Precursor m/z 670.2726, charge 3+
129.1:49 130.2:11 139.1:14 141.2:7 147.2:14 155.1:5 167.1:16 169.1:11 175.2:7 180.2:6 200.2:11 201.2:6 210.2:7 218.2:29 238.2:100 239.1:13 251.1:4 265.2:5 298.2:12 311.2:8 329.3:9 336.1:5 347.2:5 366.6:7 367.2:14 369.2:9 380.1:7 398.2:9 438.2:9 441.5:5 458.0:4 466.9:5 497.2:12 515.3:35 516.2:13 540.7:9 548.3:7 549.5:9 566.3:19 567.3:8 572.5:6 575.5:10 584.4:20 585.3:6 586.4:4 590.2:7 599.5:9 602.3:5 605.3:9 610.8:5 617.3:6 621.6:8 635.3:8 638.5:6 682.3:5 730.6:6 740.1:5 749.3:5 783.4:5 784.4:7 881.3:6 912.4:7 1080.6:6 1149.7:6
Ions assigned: 147.2 = y1, 218.2 = y2, 347.2 = y3, 515.3 = y5, 682.3 = y6, 881.3 = y8, 441.5 = y8++, 265.2 = b2, 336.1 = b3, 129.1 = y1-H2O, 200.2 = y2-H2O, 329.3 = y3-H2O, 584.4 = y6-H3PO4, 783.4 = y8-H3PO4, 1080.6 = y11-H3PO4, 167.1 = b2-H3PO4, 238.2 = b3-H3PO4, 438.2 = b5-H3PO4, 566.3 = b6-H3PO4, 367.2 = b4-H3PO4 or b7-H3PO4++, 516.2 = y5 isotope, 567.3 = b6-H3PO4 isotope, 585.3 = y6-H3PO4 isotope
Likeliest peptide: S[Phospho]PAEAKS[Phospho]PAEAKS[Phospho]PAEAK
Conf.: very high
Modified residues: phosphorylation on S1, phosphorylation on S7 and phosphorylation on S13; Precursor error: -1.6 ppm; Share of listed intensity explained: 56%; Protein match: Neurofilament heavy polypeptide (Nefh, P19246); Measured neutral mass: 2007.796 Da; Order not fixed by the main ion series: S1-P2, E4-E10, A11-K12, P14-A15

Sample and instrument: Organism(s): Mus musculus. Sample details: material: spinal cord lysate; extract: SDS-PAGE gel slice, in-gel trypsin digest. Data were collected on Orbitrap Fusion Lumos. The fragment scans are low resolution (about ±0.5 m/z).